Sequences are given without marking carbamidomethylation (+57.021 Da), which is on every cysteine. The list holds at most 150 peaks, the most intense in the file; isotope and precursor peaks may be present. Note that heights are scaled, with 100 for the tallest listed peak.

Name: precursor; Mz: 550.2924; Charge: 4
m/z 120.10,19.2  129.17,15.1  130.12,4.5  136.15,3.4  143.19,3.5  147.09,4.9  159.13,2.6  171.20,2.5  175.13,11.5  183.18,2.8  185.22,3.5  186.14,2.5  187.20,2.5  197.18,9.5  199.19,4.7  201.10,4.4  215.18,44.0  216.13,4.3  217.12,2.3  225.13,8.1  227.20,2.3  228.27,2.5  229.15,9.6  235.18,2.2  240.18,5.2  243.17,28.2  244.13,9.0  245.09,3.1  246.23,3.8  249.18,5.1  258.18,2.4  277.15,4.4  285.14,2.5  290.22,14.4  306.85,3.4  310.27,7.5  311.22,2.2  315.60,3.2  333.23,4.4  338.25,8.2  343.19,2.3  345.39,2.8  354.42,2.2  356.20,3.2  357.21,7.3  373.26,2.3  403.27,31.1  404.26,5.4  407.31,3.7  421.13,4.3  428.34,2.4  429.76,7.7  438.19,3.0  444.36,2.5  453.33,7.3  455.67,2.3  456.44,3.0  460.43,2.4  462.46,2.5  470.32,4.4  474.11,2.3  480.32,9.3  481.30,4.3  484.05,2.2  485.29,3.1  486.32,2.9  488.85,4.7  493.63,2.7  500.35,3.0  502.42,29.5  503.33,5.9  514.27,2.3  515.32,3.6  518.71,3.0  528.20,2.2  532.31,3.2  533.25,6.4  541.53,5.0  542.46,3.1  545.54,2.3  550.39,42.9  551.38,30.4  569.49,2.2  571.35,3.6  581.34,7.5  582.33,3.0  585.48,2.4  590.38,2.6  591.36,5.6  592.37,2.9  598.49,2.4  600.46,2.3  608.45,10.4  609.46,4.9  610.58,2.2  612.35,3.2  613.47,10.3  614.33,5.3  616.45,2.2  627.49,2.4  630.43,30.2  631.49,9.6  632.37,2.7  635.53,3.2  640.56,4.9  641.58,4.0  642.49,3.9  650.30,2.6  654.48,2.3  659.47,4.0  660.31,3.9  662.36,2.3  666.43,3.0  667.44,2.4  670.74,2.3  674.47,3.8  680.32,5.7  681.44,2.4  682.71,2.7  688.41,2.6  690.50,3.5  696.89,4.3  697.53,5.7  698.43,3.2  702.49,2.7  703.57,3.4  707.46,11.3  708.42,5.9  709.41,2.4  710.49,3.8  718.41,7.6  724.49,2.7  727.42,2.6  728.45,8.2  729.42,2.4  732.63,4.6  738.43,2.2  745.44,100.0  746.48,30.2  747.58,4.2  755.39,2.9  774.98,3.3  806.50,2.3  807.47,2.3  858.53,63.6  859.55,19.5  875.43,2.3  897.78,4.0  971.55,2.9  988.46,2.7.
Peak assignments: y2 +VK = 246.23 | y3 +S = 333.23 | y4 +F = 480.32 | y5 +Q = 608.45 | y6 +V = 707.46 | y7 +V = 806.50 | b2 +FE = 277.15 | b4 +KP = 502.42 | y1-H2O = 129.17 | y2-NH3 = 229.15 | imm(F) = 120.10 | b4 isotope = 503.33 | y5 isotope = 609.46 | y6 isotope = 708.42
Proposed sequence: FEKPFSNEGKDLVVQFSVK (very high)
Calculated monoisotopic mass: 2197.1419 Da; Precursor error: -0.6 ppm; Bonds covered: 8 of 18; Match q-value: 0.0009; Species: Exaiptasia diaphana; Precursor neutral mass: 2197.140 Da

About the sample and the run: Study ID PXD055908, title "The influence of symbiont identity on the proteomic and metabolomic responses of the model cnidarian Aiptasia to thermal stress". Sample organism: Exaiptasia diaphana. The sample: material: host tissue fraction (symbionts removed). The digesting enzyme was trypsin. Spectra were acquired by HCD fragmentation; the instrument was Orbitrap Fusion Lumos. Fragment tolerance: 0.5 m/z.